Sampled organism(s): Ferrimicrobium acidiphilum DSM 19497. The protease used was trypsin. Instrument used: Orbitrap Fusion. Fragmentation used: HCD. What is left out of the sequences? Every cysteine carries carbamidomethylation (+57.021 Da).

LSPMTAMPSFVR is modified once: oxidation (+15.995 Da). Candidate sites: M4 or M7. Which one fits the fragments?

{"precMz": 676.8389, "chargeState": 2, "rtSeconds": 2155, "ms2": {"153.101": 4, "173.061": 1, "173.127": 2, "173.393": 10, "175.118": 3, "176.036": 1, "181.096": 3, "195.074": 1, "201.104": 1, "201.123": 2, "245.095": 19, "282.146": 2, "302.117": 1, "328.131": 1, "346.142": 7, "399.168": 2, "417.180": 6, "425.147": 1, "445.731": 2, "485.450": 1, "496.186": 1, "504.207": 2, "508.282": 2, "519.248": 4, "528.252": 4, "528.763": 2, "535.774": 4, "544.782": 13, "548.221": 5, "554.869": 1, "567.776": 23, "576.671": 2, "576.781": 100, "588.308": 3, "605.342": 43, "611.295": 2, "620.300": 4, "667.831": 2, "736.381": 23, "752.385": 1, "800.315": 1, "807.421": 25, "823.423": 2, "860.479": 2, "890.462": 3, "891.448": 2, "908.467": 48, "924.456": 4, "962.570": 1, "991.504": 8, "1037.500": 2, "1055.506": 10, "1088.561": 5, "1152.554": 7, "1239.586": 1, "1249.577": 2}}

Result: site M4, LSPM[Oxidation]TAMPSFVR. A fit to y6 at 736.381, y7 at 807.421 and y8 at 908.467 is obtained with M4 and not with M7.

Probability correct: 0.99
Labelled peaks: a2 (173.127) | y1 (175.118) | b2 (201.123) | internal PM[Oxidation] (245.095) | internal PM[Oxidation]T-18 (328.131) | internal PM[Oxidation]T (346.142) | internal PM[Oxidation]TA (417.180) | y8-18^2+ (445.731) | y4 (508.282) | y9-18^2+ (519.248) | y9^2+ (528.252) | y10-64^2+ (544.782) | internal PM[Oxidation]TAM (548.221) | y10-18^2+ (567.776) | y10^2+ (576.781) | y5-17 (588.308) | y5 (605.342) | y11-18^2+ (611.295) | y11^2+ (620.300) | parent-18^2+ (667.831) | y6 (736.381) | y7 (807.421) | y8-18 (890.462) | y8-17 (891.448) | y8 (908.467) | y9-64 (991.504) | y9-18 (1037.500) | y9 (1055.506) | y10-64 (1088.561) | y10 (1152.554) | y11 (1239.586)